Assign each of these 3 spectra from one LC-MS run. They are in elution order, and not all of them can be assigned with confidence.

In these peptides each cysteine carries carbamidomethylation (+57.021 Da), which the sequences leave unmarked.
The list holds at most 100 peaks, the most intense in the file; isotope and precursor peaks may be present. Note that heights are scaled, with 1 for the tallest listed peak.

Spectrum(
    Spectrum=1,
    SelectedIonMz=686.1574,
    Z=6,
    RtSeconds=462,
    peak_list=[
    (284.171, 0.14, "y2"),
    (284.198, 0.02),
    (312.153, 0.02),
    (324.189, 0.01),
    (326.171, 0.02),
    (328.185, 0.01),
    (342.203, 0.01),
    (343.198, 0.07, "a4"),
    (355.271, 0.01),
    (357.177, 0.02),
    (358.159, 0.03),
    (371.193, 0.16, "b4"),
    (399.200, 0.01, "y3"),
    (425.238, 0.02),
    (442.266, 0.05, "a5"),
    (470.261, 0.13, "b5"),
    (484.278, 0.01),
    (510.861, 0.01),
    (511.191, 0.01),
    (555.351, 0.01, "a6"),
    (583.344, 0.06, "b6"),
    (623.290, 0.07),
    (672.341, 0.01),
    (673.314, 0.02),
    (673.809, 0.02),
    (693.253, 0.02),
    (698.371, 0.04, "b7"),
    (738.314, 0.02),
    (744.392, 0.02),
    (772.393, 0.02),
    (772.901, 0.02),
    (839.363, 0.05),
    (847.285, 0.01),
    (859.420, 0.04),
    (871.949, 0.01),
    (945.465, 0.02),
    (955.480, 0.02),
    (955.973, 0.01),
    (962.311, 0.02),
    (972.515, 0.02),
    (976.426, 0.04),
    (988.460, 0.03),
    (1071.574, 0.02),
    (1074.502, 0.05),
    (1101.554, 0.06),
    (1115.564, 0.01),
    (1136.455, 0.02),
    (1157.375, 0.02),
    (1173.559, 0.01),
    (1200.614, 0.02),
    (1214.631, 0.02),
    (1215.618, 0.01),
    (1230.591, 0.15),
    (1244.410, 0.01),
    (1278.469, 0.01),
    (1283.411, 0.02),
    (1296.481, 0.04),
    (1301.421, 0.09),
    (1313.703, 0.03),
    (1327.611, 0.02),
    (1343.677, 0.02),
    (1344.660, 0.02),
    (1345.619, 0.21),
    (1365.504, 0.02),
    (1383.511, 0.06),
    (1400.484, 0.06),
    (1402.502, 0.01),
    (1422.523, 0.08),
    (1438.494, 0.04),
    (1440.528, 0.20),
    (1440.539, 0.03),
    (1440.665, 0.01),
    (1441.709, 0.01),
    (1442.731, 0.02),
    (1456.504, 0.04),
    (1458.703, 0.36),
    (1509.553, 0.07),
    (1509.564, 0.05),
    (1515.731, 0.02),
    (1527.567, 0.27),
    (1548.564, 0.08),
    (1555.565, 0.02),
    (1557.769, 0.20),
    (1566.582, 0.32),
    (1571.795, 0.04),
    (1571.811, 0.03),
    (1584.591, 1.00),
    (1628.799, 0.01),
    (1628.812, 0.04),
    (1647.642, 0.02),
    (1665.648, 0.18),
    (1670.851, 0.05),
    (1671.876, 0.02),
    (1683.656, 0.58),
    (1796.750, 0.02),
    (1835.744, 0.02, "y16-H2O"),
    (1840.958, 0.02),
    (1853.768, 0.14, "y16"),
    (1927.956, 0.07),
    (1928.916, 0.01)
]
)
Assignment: GAEIVLDGVEYMVLELEDILGIVSSGSCCHTDNHDHK
Reliability: low
Precursor neutral mass: 4110.901 Da

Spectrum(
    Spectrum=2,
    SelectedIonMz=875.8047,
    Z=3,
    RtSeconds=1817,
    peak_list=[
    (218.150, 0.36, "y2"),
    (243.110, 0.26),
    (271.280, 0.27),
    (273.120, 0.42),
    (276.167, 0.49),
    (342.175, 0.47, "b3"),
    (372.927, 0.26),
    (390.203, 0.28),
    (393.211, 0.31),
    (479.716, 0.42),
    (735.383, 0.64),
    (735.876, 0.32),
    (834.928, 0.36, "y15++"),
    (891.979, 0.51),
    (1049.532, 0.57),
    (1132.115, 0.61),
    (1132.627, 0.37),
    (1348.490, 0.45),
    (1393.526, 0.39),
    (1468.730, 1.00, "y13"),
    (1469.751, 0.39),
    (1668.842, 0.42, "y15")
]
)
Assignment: VNQLFEIISLPSVHQMISEIEAK
Reliability: low
Precursor neutral mass: 2624.392 Da

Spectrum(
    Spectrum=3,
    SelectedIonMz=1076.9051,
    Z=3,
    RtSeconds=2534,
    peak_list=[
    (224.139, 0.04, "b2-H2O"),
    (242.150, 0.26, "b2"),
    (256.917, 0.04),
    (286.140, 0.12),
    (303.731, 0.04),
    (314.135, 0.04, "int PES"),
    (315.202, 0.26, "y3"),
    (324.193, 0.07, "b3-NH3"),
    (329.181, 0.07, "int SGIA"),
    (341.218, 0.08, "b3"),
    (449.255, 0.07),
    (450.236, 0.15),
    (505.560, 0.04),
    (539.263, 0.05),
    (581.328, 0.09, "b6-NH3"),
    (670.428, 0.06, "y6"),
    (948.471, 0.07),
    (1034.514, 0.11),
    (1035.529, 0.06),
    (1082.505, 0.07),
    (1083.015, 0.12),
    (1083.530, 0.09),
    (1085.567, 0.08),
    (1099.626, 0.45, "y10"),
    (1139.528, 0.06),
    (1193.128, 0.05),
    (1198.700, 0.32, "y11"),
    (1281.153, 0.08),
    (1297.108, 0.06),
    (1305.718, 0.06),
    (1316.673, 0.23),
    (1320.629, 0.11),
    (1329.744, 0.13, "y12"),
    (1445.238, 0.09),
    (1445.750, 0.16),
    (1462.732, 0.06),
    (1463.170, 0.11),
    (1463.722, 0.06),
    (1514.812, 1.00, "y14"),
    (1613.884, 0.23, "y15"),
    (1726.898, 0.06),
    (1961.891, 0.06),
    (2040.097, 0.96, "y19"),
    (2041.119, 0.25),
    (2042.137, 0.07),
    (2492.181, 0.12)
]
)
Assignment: QIVSGIALDYEPESLVGQMVCVVANLKPAK
Reliability: high
From protein: Methionine--tRNA ligase (metG, A0A518YED5)
Precursor neutral mass: 3227.693 Da

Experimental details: Recorded for this sample: organism: Helicobacter pylori. The enzyme used for digestion was trypsin.